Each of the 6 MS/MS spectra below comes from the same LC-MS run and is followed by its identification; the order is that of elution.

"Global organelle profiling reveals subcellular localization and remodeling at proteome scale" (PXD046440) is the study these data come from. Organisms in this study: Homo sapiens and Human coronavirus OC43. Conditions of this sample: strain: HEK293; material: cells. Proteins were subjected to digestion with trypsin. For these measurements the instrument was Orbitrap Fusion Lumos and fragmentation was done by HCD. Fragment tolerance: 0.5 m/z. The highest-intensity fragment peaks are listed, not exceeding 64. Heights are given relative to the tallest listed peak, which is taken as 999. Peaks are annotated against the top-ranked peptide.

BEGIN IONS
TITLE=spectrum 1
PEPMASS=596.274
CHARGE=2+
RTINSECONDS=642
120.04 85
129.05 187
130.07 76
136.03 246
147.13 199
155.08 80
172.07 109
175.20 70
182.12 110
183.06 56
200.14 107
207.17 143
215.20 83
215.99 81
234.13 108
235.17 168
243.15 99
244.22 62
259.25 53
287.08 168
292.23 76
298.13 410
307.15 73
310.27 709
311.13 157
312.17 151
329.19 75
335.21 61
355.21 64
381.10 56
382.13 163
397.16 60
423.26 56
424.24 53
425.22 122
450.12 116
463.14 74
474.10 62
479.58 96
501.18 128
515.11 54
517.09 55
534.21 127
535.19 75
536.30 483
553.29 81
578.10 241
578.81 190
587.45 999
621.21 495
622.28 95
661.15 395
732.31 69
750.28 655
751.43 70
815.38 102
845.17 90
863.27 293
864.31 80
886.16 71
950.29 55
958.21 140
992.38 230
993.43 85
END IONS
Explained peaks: 175.20 is y1; 335.21 is y2; 463.14 is y3; 534.21 is y4; 621.21 is y5; 750.28 is y6; 863.27 is y7; 992.38 is y8; 200.14 is b2; 329.19 is b3; 517.09 is y4-NH3; 732.31 is y6-H2O; 182.12 is b2-H2O; 425.22 is b4-NH3; 553.29 is b5-H2O; 172.07 is a2; 587.45 is precursor-H2O²⁺; 622.28 is y5+i; 751.43 is y6+i; 864.31 is y7+i; 993.43 is y8+i
Best match: QAELESAQC[+57.0215]R
Confidence: 0.99
Molecular formula: C46H78N16O19S; Calculated mass: 1190.5350 Da; Organism: Homo sapiens

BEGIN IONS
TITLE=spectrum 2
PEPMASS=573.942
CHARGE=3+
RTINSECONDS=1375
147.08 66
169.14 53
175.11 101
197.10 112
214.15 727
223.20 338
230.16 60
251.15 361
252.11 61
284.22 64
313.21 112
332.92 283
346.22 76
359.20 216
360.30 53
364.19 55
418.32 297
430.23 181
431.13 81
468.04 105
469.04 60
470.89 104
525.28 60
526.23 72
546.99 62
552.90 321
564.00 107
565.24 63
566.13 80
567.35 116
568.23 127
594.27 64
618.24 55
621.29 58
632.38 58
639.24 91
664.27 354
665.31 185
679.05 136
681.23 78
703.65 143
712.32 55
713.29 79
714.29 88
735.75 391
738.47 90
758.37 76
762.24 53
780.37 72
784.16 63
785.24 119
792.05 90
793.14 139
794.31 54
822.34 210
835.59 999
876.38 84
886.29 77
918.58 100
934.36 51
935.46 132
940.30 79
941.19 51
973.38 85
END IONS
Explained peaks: 175.11 is y1; 359.20 is y3; 430.23 is y4; 567.35 is y5; 284.22 is y5²⁺; 664.27 is y6; 332.92 is y6²⁺; 940.30 is y8; 470.89 is y8²⁺; 564.00 is y10²⁺; 621.29 is y11²⁺; 679.05 is y12²⁺; 735.75 is y13²⁺; 792.05 is y14²⁺; 251.15 is b2; 364.19 is b3; 594.27 is b5; 780.37 is b7; 346.22 is b3-H2O; 223.20 is a2; 360.30 is y3+i; 665.31 is y6+i; 941.19 is y8+i
Best match: HLLDDSVM[+15.9949]EPHAPSR
Confidence: 0.99
Molecular formula: C72H114N22O25S; Calculated mass: 1718.8046 Da; Organism: Homo sapiens

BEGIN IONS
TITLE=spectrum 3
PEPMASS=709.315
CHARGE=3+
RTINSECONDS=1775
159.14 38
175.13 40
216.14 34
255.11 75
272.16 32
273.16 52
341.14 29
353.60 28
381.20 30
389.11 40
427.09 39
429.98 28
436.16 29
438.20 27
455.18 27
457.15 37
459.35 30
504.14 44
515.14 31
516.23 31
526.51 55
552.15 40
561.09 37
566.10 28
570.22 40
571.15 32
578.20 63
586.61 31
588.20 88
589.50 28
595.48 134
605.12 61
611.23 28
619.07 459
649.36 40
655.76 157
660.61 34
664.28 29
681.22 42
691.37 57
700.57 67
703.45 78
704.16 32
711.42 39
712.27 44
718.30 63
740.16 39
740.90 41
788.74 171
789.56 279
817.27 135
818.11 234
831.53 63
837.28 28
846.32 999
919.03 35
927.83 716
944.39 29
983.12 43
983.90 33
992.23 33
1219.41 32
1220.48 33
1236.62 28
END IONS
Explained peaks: 175.13 is y1; 459.35 is y4; 588.20 is y5; 1236.62 is y11; 619.07 is y11²⁺; 788.74 is y14²⁺; 817.27 is y15²⁺; 846.32 is y16²⁺; 927.83 is y17²⁺; 273.16 is b3; 436.16 is b4; 255.11 is b3-H2O; 655.76 is y18-H2O³⁺ or y18-NH3³⁺; 159.14 is immonium W
Best match: GSQYGGPGWPSYGEDEAGRR
Confidence: 0.99
Molecular formula: C91H128N28O32; Calculated mass: 2124.9249 Da; Organism: Homo sapiens

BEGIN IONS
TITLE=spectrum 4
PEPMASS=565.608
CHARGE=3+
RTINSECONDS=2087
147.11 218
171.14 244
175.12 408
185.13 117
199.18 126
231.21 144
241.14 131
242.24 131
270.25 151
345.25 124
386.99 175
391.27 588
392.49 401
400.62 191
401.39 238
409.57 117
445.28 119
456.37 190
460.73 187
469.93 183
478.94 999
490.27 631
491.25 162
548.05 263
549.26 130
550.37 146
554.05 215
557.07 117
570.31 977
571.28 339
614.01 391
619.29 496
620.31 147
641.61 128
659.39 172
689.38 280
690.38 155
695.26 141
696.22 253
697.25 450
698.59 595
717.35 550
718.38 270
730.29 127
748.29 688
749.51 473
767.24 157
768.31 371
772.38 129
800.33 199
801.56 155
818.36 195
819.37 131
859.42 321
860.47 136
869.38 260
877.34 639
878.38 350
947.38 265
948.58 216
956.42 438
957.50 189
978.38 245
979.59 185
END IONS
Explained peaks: 175.12 is y1; 391.27 is y3; 490.27 is y4; 619.29 is y5; 748.29 is y6; 877.34 is y7; 978.38 is y8; 270.25 is b2; 456.37 is b3; 570.31 is b4; 717.35 is b5; 818.36 is b6; 947.38 is b7; 689.38 is a5; 491.25 is y4+i; 571.28 is b4+i; 718.38 is b5+i; 819.37 is b6+i; 878.38 is y7+i
Best match: RLWNFTEEEVSER
Confidence: 0.99
Molecular formula: C74H111N21O25; Calculated mass: 1693.8060 Da; Organism: Homo sapiens

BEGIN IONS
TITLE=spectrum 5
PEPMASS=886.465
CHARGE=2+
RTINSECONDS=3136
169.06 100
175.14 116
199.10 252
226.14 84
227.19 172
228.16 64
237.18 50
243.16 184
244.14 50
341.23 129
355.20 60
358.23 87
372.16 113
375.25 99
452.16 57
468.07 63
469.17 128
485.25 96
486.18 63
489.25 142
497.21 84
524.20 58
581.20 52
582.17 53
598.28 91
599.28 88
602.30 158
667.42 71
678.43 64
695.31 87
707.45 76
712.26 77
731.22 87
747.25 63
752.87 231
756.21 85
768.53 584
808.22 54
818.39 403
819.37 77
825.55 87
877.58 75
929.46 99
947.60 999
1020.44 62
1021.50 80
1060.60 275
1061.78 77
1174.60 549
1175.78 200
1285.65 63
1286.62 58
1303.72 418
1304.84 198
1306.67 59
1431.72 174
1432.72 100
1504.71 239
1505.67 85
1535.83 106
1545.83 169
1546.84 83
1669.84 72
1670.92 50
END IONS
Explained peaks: 175.14 is y1; 375.25 is y3; 489.25 is y4; 602.30 is y5; 818.39 is y7; 947.60 is y8; 1060.60 is y9; 1174.60 is y10; 1303.72 is y11; 1431.72 is y12; 1545.83 is y13; 227.19 is b2; 341.23 is b3; 469.17 is b4; 598.28 is b5; 712.26 is b6; 825.55 is b7; 358.23 is y3-NH3; 929.46 is y8-H2O; 1285.65 is y11-H2O; 707.45 is y12-H2O²⁺; 452.16 is b4-NH3; 581.20 is b5-NH3; 695.31 is b6-NH3; 199.10 is a2; 877.58 is precursor-H2O²⁺; 819.37 is y7+i; 1061.78 is y9+i; 1175.78 is y10+i; 1304.84 is y11+i; 1432.72 is y12+i; 1546.84 is y13+i
Best match: LLNQENIESELNSLR
Confidence: 0.99
Molecular formula: C74H126N22O28; Calculated mass: 1770.9112 Da; Organism: Homo sapiens

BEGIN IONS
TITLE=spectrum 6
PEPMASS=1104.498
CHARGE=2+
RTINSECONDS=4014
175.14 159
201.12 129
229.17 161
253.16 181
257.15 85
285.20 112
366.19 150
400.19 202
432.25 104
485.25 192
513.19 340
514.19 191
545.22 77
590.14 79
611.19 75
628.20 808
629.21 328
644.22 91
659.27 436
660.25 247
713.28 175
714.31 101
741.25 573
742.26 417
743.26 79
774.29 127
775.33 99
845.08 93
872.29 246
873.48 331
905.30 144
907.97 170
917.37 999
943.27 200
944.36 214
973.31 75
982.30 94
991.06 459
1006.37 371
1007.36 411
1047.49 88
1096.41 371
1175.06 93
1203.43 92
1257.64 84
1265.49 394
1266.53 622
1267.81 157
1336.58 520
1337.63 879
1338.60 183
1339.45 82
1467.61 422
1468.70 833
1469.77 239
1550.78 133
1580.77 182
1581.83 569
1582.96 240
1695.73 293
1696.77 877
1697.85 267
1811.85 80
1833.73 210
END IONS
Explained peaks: 175.14 is y1; 432.25 is y3; 545.22 is y4; 659.27 is y5; 774.29 is y6; 905.30 is y7; 1006.37 is y8; 1265.49 is y10; 1336.58 is y11; 1467.61 is y12; 1580.77 is y13; 1695.73 is y14; 917.37 is y15²⁺; 229.17 is b2; 513.19 is b4; 628.20 is b5; 741.25 is b6; 872.29 is b7; 943.27 is b8; 907.97 is y15-H2O²⁺; 611.19 is b5-NH3; 201.12 is a2; 485.25 is a4; 713.28 is a6; 1096.41 is precursor-NH3²⁺; 629.21 is b5+i; 660.25 is y5+i
Best match: DIFHDLMAC[+57.0215]VTMDNLQER
Confidence: 0.99
Molecular formula: C92H146N26O31S3; Calculated mass: 2206.9809 Da; Organism: Homo sapiens